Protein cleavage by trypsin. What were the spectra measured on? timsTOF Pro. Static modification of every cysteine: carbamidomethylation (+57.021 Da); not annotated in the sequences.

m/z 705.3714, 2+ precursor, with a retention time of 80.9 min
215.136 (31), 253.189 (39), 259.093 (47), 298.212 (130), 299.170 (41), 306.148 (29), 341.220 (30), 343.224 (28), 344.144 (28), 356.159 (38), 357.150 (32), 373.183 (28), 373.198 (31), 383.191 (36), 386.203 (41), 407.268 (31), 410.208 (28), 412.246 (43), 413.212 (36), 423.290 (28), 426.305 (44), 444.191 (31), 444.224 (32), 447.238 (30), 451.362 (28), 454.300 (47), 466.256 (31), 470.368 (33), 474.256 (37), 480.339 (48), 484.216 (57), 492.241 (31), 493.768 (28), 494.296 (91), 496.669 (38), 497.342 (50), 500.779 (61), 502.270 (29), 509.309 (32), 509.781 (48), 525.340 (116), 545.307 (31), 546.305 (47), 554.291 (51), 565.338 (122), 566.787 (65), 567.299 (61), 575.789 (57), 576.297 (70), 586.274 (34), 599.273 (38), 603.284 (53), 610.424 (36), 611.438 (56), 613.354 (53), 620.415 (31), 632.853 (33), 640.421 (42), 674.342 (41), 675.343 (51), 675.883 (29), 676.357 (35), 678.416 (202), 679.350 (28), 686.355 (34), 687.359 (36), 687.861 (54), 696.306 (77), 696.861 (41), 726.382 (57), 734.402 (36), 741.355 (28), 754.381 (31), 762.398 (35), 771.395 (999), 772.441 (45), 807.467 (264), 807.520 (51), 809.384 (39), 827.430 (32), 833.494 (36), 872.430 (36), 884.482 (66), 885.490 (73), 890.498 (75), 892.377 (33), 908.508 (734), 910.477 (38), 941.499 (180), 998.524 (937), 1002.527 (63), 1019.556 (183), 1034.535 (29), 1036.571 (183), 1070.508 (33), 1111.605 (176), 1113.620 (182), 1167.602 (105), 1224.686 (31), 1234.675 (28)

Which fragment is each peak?
- y3 +FLK, 407.27
- y4 +S, 494.30
- y5 +A, 565.34
- y6 +L, 678.42
- y7 +E, 807.47
- y8 +T, 908.51
- y9 +Q, 1036.57
- y10 +M, 1167.60
- b5, 603.28
- y8-H2O, 890.50
- y9-NH3, 1019.56
- y9-H2O++, 509.78
- y10-NH3++, 575.79
- b3-H2O, 356.16
- b4-H2O, 484.22
- a2, 215.14
- precursor-NH3++, 696.86
- int(ASF), 306.15

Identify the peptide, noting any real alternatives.
1. ELMQTELASFLK	0.99

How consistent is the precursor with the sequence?
With a calculated m/z of 705.3709, the error comes to +0.7 ppm.